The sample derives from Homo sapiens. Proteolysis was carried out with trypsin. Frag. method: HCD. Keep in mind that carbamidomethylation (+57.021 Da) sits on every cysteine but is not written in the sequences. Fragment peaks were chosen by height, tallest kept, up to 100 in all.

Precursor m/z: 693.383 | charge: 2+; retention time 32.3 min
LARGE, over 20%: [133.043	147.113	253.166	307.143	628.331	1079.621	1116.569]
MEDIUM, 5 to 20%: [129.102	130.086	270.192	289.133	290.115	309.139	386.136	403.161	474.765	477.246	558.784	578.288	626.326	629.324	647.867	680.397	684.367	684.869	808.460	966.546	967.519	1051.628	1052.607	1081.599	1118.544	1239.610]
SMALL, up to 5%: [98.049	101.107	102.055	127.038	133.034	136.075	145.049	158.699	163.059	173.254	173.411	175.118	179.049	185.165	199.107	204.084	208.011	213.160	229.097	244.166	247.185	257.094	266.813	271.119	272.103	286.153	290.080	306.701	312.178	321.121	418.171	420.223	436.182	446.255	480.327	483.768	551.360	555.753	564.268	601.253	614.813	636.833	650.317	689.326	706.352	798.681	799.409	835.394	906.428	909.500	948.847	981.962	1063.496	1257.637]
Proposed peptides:
#1 IRPIAEQTGICK (almost certain)
Mods: only the fixed ones | Share of listed intensity explained: 71% | Bonds covered: 10 of 11 | Organism: Homo sapiens | Order taken from the database: P3-I4
Peak assignments: 307.14: y2 | 1079.62: b10 | 133.04: immonium C(cam) | 147.11: y1 | 628.33: y11-NH3++ | 253.17: b2-NH3 | 1116.57: y10 | 270.19: b2 | 129.10: y1-H2O | 289.13: y2-H2O | 966.55: b9 | 684.87: parent-NH3++ | 808.46: b7 | 130.09: y1-NH3 | 558.78: y10++ | 680.40: b6 | 684.37: parent-H2O++ | 477.25: y4 | 290.12: y2-NH3 | 474.77: b9-H2O++ | 578.29: y5 | 909.50: b8 | 551.36: b5 | 483.77: b9++ | 706.35: y6 | 689.33: y6-NH3 | 420.22: y3 | 906.43: y8 | 102.06: immonium E | 835.39: y7 | 636.83: y11++ | 446.26: b8-H2O++ | 480.33: b4 | 101.11: immonium K